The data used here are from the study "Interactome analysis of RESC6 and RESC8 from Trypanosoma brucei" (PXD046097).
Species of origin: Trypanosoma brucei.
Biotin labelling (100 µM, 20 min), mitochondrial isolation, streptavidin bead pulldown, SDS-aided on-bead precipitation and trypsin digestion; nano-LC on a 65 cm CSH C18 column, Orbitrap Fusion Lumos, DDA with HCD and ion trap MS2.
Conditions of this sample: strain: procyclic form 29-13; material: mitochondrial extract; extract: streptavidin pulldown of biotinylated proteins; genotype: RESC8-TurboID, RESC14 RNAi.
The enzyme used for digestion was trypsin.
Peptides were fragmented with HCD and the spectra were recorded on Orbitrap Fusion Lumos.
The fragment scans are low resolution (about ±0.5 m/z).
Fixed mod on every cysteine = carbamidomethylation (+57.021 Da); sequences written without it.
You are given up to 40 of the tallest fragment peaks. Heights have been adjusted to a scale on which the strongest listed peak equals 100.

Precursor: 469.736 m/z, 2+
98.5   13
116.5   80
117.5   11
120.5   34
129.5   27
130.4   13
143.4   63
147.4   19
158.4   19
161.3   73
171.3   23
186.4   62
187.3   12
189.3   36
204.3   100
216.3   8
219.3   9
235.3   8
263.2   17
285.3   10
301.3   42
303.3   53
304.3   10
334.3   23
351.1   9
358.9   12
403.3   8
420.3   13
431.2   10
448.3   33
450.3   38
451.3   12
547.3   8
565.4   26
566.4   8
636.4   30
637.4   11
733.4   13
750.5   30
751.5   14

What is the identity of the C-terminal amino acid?
Lysine, symbol K.

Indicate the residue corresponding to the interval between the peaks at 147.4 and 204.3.
The peaks are 56.9 apart, matching glycine (G) with residue mass 57.0.

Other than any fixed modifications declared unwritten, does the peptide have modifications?
Nope.

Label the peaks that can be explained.
147.4 y(1) +K; 204.3 y(2) +G; 450.3 y(4) +FV; 565.4 y(5) +D; 750.5 y(7) +NA; 189.3 b(2) +ST; 186.4 y(2)-H2O; 547.3 y(5)-H2O; 733.4 y(7)-NH3; 171.3 b(2)-H2O; 161.3 a(2); 285.3 b(3)-H2O or y(3)-H2O; 303.3 y(3) or b(3); 636.4 y(6) or b(6); 451.3 y(4) 13C; 566.4 y(5) 13C; 751.5 y(7) 13C

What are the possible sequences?
- STNADFVGK (prob. 0.99)

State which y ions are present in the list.
y1, y2, y4, y5 and y7.

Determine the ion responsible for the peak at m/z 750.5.
Peak at m/z 750.5, assigned y(7): the last 7 residues (NADFVGK), charge 1+.

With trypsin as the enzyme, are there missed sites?
No site was missed.